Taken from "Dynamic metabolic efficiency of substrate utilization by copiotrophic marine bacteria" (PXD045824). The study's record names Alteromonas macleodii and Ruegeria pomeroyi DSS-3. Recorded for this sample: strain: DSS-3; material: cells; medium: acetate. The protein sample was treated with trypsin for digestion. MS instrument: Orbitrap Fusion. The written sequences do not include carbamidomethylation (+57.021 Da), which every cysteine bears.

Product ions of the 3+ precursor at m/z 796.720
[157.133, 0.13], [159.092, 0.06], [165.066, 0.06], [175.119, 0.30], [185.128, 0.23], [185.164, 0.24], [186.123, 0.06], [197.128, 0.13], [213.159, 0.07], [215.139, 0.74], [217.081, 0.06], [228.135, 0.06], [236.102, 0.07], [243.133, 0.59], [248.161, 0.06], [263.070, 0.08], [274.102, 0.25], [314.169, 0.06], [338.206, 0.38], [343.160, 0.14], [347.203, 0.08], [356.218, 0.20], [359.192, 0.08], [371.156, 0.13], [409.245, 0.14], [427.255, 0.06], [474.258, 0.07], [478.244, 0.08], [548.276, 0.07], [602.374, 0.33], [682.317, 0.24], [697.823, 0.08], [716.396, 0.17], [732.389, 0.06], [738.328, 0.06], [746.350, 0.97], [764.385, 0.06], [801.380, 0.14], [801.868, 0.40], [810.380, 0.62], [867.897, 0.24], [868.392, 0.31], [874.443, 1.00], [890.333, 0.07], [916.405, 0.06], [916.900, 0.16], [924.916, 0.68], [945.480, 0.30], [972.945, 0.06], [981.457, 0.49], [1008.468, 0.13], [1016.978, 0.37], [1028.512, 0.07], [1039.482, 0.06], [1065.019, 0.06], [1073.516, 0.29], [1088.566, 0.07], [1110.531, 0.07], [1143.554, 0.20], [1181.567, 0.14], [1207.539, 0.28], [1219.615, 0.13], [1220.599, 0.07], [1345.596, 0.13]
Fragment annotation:
157.13: internal-LA-CO
175.12: y1
185.13: internal-LA
215.14: a2
228.14: internal-LN
243.13: b2
274.10: internal-ASD
338.21: b3-H2O
343.16: internal-LND
356.22: b3
409.25: b4-H2O
427.26: b4
602.37: y5
697.82: y13²⁺
746.35: y14²⁺
801.38: y15-H2O²⁺
801.87: y15-NH3²⁺
810.38: y15²⁺
867.90: y16²⁺
868.39: y16²⁺ iso1
916.41: y17-NH3²⁺
924.92: y17²⁺
945.48: y9-NH3
972.95: y18-NH3²⁺
981.46: y18²⁺
1008.47: y19-NH3²⁺
1016.98: y19²⁺
1073.52: y20²⁺
Assignment: ELLALNDQPGQSCSASDSIARR [90%]
Modified residues: only the fixed ones; Molecular formula: C96H162N32O37S; Monoisotopic mass: 2387.1499 Da; Share of listed intensity explained: 66%; Bonds covered: 10 of 21; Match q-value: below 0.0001; Source protein: Transcriptional regulator, MerR family (SPOA0389, Q5LKJ2); Location: 66-87; Protein's organism: Ruegeria pomeroyi; Measured neutral mass: 2387.138 Da; Stretches of unproven order: E1-L2, G10-D17, S18-R21